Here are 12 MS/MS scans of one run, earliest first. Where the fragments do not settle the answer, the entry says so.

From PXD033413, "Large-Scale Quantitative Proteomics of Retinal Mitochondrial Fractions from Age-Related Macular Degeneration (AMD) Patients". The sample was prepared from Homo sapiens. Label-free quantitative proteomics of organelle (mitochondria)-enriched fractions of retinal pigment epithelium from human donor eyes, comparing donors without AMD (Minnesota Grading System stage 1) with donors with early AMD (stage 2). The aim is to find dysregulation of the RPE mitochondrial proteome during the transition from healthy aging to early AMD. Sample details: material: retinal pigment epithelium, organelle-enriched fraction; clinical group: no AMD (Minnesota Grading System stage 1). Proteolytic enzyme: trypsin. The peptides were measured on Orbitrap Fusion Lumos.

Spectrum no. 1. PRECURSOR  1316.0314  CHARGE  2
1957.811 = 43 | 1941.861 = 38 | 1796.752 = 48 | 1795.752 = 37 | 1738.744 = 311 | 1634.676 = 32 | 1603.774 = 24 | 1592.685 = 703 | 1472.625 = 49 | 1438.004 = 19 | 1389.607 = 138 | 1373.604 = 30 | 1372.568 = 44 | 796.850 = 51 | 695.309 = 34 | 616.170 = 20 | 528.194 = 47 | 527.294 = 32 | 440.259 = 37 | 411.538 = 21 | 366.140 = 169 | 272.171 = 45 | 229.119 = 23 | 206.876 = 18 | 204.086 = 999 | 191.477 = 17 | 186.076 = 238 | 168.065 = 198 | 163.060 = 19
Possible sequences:
  VESGEN[+1241.4545]C[+57.0215]SSPAPR | fairly high, 90%
Neutral mass: 2630.048 Da
Labelled peaks: 272.171 [y2]; 440.259 [y4]; 527.294 [y5]; 229.119 [b2]; 168.065 [ox HexNAc-2H2O]; 186.076 [ox HexNAc-H2O]; 204.086 [ox HexNAc]; 366.140 [ox HexHexNAc]; 528.194 [ox Hex2HexNAc]; 695.309 [Y0++]; 796.850 [Y1++]; 1389.607 [Y0]; 1592.685 [Y1]; 1738.744 [Y1+Fuc]; 1795.752 [Y2]; 1941.861 [Y2+Fuc]; 1957.811 [Y3]; 1796.752 [Y2 isotope]

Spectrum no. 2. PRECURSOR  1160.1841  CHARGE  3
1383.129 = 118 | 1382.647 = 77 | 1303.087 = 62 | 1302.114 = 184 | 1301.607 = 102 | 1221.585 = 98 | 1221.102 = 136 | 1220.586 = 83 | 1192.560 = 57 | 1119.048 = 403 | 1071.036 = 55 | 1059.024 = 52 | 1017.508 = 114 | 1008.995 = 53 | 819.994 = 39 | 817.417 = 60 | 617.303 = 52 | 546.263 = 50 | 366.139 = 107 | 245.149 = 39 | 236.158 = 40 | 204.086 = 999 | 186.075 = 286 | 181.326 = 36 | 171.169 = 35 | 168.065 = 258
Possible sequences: unknown
Neutral mass: 3477.530 Da

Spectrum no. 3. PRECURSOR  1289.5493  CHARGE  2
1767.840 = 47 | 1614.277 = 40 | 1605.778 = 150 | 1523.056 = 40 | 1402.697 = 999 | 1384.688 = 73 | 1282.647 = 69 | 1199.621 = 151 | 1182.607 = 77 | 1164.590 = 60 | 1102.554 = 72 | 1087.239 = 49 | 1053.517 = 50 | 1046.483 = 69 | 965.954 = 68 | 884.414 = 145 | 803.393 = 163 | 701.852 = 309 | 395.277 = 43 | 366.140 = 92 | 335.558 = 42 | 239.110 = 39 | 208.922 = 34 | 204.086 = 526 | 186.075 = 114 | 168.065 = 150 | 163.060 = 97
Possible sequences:
  HTNMN[+1378.4757]LTQLK | fairly high, 90%
Neutral mass: 2577.084 Da
Labelled peaks: 239.110 [b2]; 1053.517 [b9]; 168.065 [ox HexNAc-2H2O]; 186.075 [ox HexNAc-H2O]; 204.086 [ox HexNAc]; 366.140 [ox HexHexNAc]; 701.852 [Y1++]; 803.393 [Y2++]; 884.414 [Y3++]; 1046.483 [Y5++]; 1199.621 [Y0]; 1402.697 [Y1]; 1605.778 [Y2]; 1767.840 [Y3]

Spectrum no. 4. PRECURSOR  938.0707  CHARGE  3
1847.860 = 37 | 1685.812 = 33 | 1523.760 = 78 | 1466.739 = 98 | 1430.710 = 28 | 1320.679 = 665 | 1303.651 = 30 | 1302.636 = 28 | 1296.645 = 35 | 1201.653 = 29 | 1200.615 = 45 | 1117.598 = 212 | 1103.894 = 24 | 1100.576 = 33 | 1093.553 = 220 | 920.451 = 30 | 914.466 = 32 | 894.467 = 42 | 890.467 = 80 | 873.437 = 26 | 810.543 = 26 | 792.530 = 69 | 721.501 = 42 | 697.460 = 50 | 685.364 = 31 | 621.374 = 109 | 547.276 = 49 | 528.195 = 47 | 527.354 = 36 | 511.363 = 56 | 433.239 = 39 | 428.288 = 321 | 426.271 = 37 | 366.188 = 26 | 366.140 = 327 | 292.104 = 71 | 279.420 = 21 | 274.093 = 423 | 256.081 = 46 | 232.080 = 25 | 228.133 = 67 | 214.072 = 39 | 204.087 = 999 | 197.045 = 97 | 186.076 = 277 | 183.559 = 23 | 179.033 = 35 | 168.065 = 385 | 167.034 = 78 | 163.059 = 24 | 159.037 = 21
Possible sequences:
  VQPFN[+1694.6027]VTQGK | fairly high, 90%
Neutral mass: 2811.190 Da
Labelled peaks: 433.239 [y4]; 890.467 [y8]; 228.133 [b2]; 685.364 [b6]; 914.466 [b8]; 873.437 [y8-NH3]; 168.065 [ox HexNAc-2H2O]; 186.076 [ox HexNAc-H2O]; 204.087 [ox HexNAc]; 274.093 [ox NeuAc-H2O]; 292.104 [ox NeuAc]; 366.140 [ox HexHexNAc]; 528.195 [ox Hex2HexNAc]; 1117.598 [Y0]; 1320.679 [Y1]; 1466.739 [Y1+Fuc]; 1523.760 [Y2]; 1685.812 [Y3]; 1847.860 [Y4]

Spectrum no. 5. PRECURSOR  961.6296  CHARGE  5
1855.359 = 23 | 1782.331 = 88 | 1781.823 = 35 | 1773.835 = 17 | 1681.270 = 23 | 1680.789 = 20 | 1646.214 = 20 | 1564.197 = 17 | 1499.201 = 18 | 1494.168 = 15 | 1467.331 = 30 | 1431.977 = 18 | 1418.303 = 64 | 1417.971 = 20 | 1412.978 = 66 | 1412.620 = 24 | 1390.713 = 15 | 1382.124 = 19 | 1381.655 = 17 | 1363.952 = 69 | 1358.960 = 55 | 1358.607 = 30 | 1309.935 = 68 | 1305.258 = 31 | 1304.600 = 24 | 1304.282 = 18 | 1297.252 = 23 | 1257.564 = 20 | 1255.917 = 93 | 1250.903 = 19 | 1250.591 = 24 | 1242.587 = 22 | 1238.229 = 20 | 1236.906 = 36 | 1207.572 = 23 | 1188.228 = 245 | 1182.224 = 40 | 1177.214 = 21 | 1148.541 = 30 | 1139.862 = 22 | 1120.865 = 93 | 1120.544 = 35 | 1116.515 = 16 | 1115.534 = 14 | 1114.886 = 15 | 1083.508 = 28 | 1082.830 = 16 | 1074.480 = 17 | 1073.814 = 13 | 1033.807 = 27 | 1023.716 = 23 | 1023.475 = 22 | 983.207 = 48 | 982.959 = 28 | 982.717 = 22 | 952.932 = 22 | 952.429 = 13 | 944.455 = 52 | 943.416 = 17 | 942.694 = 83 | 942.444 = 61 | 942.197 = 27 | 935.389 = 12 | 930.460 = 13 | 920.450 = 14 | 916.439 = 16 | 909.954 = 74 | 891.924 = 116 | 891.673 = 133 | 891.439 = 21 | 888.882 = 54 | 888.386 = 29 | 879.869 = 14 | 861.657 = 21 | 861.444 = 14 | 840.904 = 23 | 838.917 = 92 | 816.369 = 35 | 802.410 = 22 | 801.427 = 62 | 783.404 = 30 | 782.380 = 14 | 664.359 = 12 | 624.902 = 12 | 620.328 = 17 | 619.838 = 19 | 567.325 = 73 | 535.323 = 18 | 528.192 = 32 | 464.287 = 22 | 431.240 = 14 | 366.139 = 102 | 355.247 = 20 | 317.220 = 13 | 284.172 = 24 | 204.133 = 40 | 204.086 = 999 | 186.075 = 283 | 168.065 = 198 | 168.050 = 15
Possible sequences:
  VVRPDSELGERPPEDN[+1444.5339]QSFQYDHEAFLGK | fairly high, 90%
Neutral mass: 4803.112 Da
Labelled peaks: 204.133 [y2]; 317.220 [y3]; 464.287 [y4]; 535.323 [y5]; 664.359 [y6]; 801.427 [y7]; 916.439 [y8]; 1207.572 [y10]; 355.247 [b3]; 567.325 [b5]; 783.404 [b7]; 619.838 [b11++]; 838.917 [b15++]; 942.444 [b24+++]; 1494.168 [y26-H2O++]; 1773.835 [b16-NH3]; 168.065 [ox HexNAc-2H2O]; 186.075 [ox HexNAc-H2O]; 204.086 [ox HexNAc]; 366.139 [ox HexHexNAc]; 528.192 [ox Hex2HexNAc]; 891.439 [Y1++++]; 942.197 [Y2++++]; 982.717 [Y3++++]; 1120.544 [Y0+++]; 1188.228 [Y1+++]; 1236.906 [Y1+Fuc+++]; 1255.917 [Y2+++]; 1304.600 [Y2+Fuc+++]; 1309.935 [Y3+++]; 1363.952 [Y4+++]; 1417.971 [Y5+++]; 1781.823 [Y1++]; 1418.303 [Y5+++ isotope]; 1782.331 [Y1++ isotope]

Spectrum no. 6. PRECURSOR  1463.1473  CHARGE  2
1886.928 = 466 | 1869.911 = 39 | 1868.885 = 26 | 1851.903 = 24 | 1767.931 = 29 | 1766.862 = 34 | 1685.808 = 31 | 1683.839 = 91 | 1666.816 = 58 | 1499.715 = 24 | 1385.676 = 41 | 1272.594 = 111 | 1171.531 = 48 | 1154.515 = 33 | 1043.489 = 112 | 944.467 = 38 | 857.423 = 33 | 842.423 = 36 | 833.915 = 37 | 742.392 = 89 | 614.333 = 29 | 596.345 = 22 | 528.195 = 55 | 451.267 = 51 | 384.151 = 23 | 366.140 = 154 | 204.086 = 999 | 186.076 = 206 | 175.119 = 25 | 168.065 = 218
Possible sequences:
  LANLTQGEDQYYLR, glycosylated (about 1241 Da of glycan, composition uncertain) | fairly high, 90%
Neutral mass: 2924.280 Da
Labelled peaks: 175.119 [y1]; 451.267 [y3]; 614.333 [y4]; 742.392 [y5]; 857.423 [y6]; 1043.489 [y8]; 1171.531 [y9]; 1272.594 [y10]; 1385.676 [y11]; 1499.715 [y12]; 1154.515 [y9-NH3]; 168.065 [ox HexNAc-2H2O]; 186.076 [ox HexNAc-H2O]; 204.086 [ox HexNAc]; 366.140 [ox HexHexNAc]; 528.195 [ox Hex2HexNAc]; 842.423 [Y0++]; 1683.839 [Y0]; 1886.928 [Y1]

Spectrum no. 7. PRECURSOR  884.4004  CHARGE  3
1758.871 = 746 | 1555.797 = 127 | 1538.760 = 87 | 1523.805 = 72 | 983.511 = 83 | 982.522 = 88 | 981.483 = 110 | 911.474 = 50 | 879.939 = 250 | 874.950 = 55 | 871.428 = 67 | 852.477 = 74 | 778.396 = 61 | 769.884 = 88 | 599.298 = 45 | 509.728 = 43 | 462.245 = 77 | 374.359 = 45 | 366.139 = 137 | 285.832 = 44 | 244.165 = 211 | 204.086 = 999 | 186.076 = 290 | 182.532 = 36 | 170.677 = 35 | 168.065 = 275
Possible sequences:
  SAN[+1095.3966]STLAQALHWTR | fairly high, 90%
Neutral mass: 2650.179 Da
Labelled peaks: 462.245 [y3]; 599.298 [y4]; 911.474 [y7]; 982.522 [y8]; 168.065 [ox HexNAc-2H2O]; 186.076 [ox HexNAc-H2O]; 204.086 [ox HexNAc]; 366.139 [ox HexHexNAc]; 778.396 [Y0++]; 879.939 [Y1++]; 981.483 [Y2++]; 1555.797 [Y0]; 1758.871 [Y1]

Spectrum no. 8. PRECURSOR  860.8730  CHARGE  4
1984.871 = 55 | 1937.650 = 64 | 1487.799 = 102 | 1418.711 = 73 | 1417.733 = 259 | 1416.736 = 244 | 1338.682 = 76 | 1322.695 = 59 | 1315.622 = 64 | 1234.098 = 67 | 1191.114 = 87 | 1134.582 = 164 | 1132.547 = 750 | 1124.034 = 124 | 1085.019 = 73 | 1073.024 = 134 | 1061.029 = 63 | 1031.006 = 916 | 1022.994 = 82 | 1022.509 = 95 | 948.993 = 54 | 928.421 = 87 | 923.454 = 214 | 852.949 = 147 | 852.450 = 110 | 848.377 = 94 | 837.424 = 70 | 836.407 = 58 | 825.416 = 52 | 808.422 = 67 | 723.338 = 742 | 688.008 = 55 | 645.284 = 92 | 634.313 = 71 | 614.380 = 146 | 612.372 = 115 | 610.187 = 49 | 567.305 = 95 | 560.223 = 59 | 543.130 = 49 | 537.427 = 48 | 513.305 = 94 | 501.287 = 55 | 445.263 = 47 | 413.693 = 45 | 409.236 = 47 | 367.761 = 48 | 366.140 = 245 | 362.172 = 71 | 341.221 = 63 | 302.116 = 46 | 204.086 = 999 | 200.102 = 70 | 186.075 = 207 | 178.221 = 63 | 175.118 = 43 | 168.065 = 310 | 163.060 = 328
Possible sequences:
  N[+1378.4757]ESDKAPWPLSLPGC[+57.0215]PHR via the M+1 peak | fairly high, 90%
Neutral mass: 3439.463 Da (M+1 peak)
Labelled peaks: 175.118 [y1]; 409.236 [y3]; 723.338 [y6]; 362.172 [y6++]; 836.407 [y7]; 923.454 [y8]; 567.305 [y10++]; 1416.736 [y12]; 808.422 [y14++]; 645.284 [b6]; 928.421 [b8]; 1338.682 [b12]; 1417.733 [b13-H2O]; 1418.711 [b13-NH3]; 168.065 [ox HexNAc-2H2O]; 186.075 [ox HexNAc-H2O]; 204.086 [ox HexNAc]; 366.140 [ox HexHexNAc]; 1031.006 [Y0++]; 1132.547 [Y1++]; 1234.098 [Y2++]

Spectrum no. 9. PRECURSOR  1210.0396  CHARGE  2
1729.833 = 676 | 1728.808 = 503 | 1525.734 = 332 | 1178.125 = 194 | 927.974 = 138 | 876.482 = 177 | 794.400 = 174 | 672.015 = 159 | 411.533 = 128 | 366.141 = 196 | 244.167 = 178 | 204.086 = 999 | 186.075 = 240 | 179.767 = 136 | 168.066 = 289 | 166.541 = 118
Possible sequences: no reliable match
Neutral mass: 2418.065 Da

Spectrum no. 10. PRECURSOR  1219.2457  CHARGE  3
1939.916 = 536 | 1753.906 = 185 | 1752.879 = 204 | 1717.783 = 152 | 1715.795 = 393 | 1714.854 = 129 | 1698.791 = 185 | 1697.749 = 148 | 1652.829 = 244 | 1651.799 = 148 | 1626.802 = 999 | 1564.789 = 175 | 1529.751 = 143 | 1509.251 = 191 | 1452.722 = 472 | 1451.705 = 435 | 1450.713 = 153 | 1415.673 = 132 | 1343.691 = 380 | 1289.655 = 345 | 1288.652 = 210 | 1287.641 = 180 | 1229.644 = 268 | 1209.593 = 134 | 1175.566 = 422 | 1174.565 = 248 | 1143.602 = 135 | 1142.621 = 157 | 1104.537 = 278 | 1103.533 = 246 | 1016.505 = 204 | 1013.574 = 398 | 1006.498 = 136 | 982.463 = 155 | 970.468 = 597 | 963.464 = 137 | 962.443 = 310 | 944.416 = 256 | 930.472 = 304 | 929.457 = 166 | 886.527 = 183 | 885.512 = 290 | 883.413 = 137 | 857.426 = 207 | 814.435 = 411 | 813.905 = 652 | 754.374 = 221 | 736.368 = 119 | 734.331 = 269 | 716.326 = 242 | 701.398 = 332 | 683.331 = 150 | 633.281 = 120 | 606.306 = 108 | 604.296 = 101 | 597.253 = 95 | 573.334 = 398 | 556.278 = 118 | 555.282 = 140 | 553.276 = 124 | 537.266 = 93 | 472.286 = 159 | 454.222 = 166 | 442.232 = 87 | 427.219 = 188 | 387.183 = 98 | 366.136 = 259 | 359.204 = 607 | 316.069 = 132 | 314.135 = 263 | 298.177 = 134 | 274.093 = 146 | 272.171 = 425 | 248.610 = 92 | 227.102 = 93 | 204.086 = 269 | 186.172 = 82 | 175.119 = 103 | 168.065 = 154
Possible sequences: none found
Neutral mass: 3654.715 Da

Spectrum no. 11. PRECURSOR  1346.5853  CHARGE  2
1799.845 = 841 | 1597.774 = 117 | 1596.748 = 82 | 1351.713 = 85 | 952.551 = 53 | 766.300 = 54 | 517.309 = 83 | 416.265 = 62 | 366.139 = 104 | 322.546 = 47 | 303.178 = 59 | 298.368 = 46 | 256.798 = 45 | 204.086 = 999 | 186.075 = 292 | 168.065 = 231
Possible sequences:
  DMSDGFISN[+1095.3966]LTIQR | fairly high, 90%
Neutral mass: 2691.156 Da
Labelled peaks: 303.178 [y2]; 416.265 [y3]; 517.309 [y4]; 766.300 [b7]; 168.065 [ox HexNAc-2H2O]; 186.075 [ox HexNAc-H2O]; 204.086 [ox HexNAc]; 366.139 [ox HexHexNAc]; 1596.748 [Y0]; 1799.845 [Y1]

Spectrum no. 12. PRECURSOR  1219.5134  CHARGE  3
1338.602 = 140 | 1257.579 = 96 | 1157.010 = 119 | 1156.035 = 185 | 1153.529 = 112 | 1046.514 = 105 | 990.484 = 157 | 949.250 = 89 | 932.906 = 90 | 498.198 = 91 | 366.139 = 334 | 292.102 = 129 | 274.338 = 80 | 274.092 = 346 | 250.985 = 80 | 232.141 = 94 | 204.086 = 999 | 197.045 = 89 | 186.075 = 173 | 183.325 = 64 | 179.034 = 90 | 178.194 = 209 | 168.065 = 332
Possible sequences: unidentified
Neutral mass: 3655.518 Da